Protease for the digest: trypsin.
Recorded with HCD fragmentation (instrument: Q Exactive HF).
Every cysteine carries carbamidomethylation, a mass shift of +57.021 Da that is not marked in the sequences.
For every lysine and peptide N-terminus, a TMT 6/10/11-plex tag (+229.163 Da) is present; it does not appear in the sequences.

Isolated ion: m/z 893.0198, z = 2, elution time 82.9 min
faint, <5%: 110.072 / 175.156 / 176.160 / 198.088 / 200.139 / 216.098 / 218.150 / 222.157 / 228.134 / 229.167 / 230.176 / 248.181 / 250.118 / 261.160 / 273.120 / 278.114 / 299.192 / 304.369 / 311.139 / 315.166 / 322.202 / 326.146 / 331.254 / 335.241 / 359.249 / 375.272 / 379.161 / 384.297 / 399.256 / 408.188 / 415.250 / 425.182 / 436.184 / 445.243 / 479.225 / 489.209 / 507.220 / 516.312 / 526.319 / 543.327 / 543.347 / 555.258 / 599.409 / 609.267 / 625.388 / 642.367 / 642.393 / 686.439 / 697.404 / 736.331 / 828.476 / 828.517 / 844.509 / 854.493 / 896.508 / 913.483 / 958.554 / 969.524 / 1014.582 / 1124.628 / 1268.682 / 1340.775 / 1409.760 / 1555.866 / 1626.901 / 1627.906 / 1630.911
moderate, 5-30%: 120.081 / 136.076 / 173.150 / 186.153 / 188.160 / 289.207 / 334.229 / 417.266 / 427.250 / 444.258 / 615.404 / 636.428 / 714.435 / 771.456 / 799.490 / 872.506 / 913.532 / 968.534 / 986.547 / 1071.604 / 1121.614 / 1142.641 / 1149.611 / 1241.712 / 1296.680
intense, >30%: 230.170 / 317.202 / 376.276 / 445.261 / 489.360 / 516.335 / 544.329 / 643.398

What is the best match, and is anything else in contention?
{"SQVVAGTNYFIK": "99%"}

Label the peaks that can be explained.
ion	m/z
immonium F	120.081
immonium Y	136.076
int(TN-H2O)	198.088
int(QV-CO)	200.139
int(TN)	216.098
int(QV)	228.134
whole tag	230.170
int(NY-CO)	250.118
int(FI)	261.160
int(GTN)	273.120
int(NY)	278.114
a1	289.207
int(YF)	311.139
b1	317.202
y1-NH3	359.249
y1	376.276
int(TNY)	379.161
a2	417.266
int(NYF)	425.182
b2-H2O	427.250
int(GTNY)	436.184
b2	445.261
y2	489.360
a3	516.335
b3-H2O	526.319
b3	544.329
a4	615.404
b4-H2O	625.388
y3	636.428
b4	643.398
a5	686.439
b5-NH3	697.404
b5	714.435
b6	771.456
y4	799.490
a7	844.509
b7-H2O	854.493
b7	872.506
y5-NH3	896.508
y5	913.532
a8	958.554
b8-H2O	968.534
b8-NH3	969.524
b8	986.547
y6	1014.582
y7	1071.604
a9	1121.614
y8-H2O	1124.628
y8	1142.641
b9	1149.611
y9	1241.712
a10	1268.682
b10	1296.680
y10	1340.775
b11	1409.760

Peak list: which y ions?
y1, y2, y3, y4, y5, y6, y7, y8, y9 and y10.